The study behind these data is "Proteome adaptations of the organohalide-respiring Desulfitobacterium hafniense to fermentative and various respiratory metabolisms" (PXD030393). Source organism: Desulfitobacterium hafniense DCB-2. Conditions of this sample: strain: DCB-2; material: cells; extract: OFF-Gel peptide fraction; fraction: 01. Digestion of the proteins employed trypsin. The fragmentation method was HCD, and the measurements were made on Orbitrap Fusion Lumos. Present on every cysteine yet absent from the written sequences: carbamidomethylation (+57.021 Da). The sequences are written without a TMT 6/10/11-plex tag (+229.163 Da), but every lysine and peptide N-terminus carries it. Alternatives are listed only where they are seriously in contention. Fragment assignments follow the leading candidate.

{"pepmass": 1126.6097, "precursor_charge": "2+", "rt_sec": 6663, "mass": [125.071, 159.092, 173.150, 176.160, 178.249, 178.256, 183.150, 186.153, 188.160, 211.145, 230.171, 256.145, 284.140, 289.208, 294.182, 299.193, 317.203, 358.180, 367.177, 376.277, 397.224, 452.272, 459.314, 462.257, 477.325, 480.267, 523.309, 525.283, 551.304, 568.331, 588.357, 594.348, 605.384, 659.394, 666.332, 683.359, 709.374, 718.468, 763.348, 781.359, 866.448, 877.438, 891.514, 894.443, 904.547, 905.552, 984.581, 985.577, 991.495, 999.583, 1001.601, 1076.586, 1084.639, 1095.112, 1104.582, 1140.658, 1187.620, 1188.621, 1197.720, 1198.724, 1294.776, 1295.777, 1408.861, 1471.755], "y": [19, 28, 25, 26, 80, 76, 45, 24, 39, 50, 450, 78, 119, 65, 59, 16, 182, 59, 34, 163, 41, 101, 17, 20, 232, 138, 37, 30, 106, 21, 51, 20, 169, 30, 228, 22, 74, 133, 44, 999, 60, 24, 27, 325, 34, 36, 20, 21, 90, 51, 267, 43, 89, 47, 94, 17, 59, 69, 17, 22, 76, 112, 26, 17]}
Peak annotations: 159.092 = imm(W), 183.150 = int LP-CO, 211.145 = int LP, 230.171 = tag ion, 256.145 = int PW-CO, 284.140 = int PW, 289.208 = a1, 317.203 = b1, 358.180 = int PLM(+15.99), 376.277 = y1, 397.224 = int PWL, 452.272 = a2, 459.314 = y2-H2O, 462.257 = b2-H2O, 477.325 = y2, 480.267 = b2, 523.309 = a3, 525.283 = int PWLQ, 551.304 = b3, 588.357 = y3-NH3, 605.384 = y3, 666.332 = b4, 718.468 = y4, 763.348 = b5-H2O, 781.359 = b5, 866.448 = a6, 894.443 = b6, 904.547 = y5, 905.552 = y5+i, 984.581 = y6-NH3, 985.577 = y6-NH3+i, 991.495 = b7, 1001.601 = y6, 1076.586 = a8, 1084.639 = y7-CH4SO, 1104.582 = b8, 1187.620 = b9-CH4SO, 1188.621 = b9-CH4SO+i, 1197.720 = y8-CH4SO, 1198.724 = y8-CH4SO+i, 1294.776 = y9-CH4SO, 1295.777 = y9-CH4SO+i
Ranking:
  SYADDLPLM(+15.99)PWLQTK, probability 99%
Mods: oxidation on M9
Molecular formula: C98[13C]8H164N20[15N]2O29S
Monoisotopic mass: 2251.1964 Da
Precursor error: +3.7 ppm
Matched intensity: 87%
Cleavages seen: 14 of 14
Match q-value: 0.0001
Protein's organism: Desulfitobacterium hafniense
Order taken from the database: none